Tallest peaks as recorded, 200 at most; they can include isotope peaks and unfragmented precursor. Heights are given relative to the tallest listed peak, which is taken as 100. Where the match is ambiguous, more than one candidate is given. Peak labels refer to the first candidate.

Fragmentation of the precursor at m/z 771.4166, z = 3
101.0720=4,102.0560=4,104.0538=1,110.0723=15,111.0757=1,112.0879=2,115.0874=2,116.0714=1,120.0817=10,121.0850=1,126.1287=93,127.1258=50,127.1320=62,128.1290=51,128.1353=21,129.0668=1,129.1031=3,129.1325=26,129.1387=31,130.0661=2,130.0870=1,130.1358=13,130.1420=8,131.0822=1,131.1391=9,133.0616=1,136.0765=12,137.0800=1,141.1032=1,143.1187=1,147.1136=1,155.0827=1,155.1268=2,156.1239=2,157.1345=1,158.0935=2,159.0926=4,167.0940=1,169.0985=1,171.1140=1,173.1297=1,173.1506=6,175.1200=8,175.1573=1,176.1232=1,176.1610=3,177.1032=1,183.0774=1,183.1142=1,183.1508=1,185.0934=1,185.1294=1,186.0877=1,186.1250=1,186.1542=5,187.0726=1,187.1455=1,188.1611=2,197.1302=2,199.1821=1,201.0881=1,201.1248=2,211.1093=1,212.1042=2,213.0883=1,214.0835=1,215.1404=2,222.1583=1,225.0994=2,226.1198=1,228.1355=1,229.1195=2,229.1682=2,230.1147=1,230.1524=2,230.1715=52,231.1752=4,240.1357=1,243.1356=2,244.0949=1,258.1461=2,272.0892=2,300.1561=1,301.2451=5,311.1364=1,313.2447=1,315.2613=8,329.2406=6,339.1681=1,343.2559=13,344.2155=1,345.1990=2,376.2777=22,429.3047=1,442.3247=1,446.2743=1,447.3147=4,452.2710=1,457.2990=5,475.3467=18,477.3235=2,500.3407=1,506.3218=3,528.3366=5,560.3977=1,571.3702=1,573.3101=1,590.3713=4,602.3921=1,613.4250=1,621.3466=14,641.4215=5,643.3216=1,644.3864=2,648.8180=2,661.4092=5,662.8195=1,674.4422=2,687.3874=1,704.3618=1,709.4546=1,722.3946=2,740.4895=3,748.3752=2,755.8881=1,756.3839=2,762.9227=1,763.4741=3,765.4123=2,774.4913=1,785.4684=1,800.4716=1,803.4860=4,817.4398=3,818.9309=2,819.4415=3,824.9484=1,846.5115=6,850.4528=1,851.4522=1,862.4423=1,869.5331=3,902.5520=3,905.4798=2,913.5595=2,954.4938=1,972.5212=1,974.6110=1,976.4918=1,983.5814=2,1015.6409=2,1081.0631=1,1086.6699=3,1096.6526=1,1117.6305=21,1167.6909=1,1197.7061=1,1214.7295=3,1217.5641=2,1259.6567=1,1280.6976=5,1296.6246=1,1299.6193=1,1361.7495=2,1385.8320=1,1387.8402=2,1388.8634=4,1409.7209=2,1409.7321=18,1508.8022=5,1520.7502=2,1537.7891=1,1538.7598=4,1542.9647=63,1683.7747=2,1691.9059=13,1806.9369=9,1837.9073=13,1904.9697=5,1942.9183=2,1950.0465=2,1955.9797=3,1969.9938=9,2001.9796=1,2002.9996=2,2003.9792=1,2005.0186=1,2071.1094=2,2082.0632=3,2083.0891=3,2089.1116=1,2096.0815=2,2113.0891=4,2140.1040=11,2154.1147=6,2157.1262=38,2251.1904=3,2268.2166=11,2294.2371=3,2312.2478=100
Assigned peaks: none
Best match: unknown

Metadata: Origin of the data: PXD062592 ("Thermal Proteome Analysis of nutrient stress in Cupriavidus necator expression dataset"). The origin of the sample is Cupriavidus necator H16. Experimental condition: strain: H16; material: cells. Proteolysis: trypsin. The peptides were measured on Q Exactive. The peak lists were processed by MaxQuant, which moves fragments of known charge to their 1+ m/z.